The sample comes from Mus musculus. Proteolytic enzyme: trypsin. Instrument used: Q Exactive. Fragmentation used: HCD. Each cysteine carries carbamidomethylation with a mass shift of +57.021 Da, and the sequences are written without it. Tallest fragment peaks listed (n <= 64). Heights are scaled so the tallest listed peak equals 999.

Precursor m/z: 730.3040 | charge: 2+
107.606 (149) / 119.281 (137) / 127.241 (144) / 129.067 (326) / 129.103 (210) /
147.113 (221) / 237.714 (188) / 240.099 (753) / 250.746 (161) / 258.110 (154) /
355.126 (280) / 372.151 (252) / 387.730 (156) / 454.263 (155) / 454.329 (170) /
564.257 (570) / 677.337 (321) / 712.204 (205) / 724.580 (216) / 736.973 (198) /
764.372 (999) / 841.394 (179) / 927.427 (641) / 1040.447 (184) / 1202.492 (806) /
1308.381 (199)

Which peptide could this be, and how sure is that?
EQDCYSLCQTR
Confidence in the match: 99%
Alternative assignments: -

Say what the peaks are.
240.10: b2-H2O
258.11: b2
355.13: b3-H2O
564.26: y4
677.34: y5
764.37: y6
927.43: y7
1202.49: y9

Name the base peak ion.
The identity of the m/z 764.372 peak is y6: the last 6 residues (SLCQTR), charge 1+.

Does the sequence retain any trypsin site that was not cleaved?
It has none.